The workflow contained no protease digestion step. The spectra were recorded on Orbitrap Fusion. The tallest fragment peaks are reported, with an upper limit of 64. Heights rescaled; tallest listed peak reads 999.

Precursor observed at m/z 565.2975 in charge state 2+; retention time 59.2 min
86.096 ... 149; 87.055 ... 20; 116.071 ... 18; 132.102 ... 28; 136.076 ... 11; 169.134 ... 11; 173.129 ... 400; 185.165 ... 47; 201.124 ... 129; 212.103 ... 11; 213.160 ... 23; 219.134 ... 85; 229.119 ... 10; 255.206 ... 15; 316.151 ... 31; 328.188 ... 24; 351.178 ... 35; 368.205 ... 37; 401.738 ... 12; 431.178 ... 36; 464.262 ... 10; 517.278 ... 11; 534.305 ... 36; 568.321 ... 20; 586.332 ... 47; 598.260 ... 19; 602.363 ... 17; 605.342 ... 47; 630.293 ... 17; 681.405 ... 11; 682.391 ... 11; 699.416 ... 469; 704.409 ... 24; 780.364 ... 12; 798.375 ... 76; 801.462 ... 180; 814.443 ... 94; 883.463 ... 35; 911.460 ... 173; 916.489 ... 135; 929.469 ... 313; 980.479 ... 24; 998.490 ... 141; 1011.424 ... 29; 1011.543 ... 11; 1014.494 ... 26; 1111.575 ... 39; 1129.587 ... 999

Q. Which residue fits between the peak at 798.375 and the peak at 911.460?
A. The spacing comes out at 113.085. That corresponds to leucine or isoleucine (L/I), residue mass 113.084.

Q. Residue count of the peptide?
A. 10 amino acid residues.

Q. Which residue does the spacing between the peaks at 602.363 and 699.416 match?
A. A difference of 97.053 is observed; it matches proline (P), residue mass 97.053.

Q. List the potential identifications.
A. SLDDPNRISL
Reliability: 0.99

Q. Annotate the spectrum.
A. 86.096 [imm. L/I] | 87.055 [imm. N] | 132.102 [y(1)] | 173.129 [a(2)] | 201.124 [b(2)] | 212.103 [int PN] | 219.134 [y(2)] | 229.119 [int LD] | 316.151 [b(3)] | 368.205 [int PNR] | 431.178 [b(4)] | 568.321 [int PNRIS] | 602.363 [y(5)] | 681.405 [y(6)-H2O] | 682.391 [y(6)-NH3] | 699.416 [y(6)] | 780.364 [b(7)-H2O] | 798.375 [b(7)] | 814.443 [y(7)] | 883.463 [a(8)] | 911.460 [b(8)] | 929.469 [y(8)] | 980.479 [b(9)-H2O] | 998.490 [b(9)] | 1129.587 [prec]

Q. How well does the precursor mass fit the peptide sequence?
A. The calculated m/z is 565.2960, so the error is +2.6 ppm.

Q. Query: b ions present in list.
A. b2, b3, b4, b7, b8 and b9.

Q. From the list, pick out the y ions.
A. y1, y2, y5, y6, y7 and y8.

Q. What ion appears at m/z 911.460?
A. Peak m/z 911.460 -> b(8): the first 8 residues (SLDDPNRI), charge 1+.